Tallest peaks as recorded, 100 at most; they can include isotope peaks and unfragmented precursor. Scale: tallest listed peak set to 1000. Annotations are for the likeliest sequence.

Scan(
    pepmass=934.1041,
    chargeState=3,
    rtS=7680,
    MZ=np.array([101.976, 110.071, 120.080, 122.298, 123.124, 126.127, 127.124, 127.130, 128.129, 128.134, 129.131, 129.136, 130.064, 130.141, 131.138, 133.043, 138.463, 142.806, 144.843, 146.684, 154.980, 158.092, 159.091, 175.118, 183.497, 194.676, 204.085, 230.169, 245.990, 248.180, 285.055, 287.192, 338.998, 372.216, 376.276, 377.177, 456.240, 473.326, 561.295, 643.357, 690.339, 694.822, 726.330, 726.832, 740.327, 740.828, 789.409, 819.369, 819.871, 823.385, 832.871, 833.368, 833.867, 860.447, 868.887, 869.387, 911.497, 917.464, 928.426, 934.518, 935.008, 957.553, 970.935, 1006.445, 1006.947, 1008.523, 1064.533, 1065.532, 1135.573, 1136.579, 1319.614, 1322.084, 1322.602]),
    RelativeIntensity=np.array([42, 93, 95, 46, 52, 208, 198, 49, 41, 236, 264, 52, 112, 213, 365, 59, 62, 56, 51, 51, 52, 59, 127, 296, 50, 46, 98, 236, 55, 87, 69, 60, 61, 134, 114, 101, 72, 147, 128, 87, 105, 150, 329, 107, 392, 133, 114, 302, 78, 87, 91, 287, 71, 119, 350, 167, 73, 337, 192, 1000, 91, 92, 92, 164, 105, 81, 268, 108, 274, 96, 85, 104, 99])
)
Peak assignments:
175.118,y1
377.177,y3
561.295,y5
690.339,y6
789.409,y7
860.447,y8
917.464,y9
1064.533,y10
1135.573,y11
372.216,b4 2+
1319.614,b10
740.327,b11 2+
833.368,b12 2+
868.887,b13 2+
970.935,b15 2+
1006.445,b16 2+
158.092,y1-NH3
456.240,b6-NH3 2+
928.426,parent-NH3 3+
120.080,imm. F
133.043,imm. C(cam)
159.091,imm. W
230.169,cleaved tag
126.127,reporter ion
127.124,reporter ion
127.130,reporter ion
128.129,reporter ion
128.134,reporter ion
129.131,reporter ion
129.136,reporter ion
130.141,reporter ion
131.138,reporter ion
740.828,b11 2+ iso1
833.867,b12 2+ iso1
869.387,b13 2+ iso1
1006.947,b16 2+ iso1
1065.532,y10 iso1
1136.579,y11 iso1
Interpretation: (tmt)-EIRDQGSC(cam)GSC(cam)WAFGAVEAISDR
Confidence in the match: 0.99
Alternatives: none
Modifications: a TMT 6/10/11-plex tag on the N-terminus, carbamidomethylation on C8 and carbamidomethylation on C11
Molecular formula: C114[13C]4H183N34[15N]O40S2
Share of listed intensity explained: 60%
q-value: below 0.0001
Protein: Cathepsin B (CTSB, A0ABI7WT34)
Residues: 98-120

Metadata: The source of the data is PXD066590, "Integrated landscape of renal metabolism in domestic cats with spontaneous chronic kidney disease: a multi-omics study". The sample under study is from Felis catus. Experimental condition: material: kidney cortex. The digest was prepared with trypsin. Recorded on Orbitrap Fusion Lumos.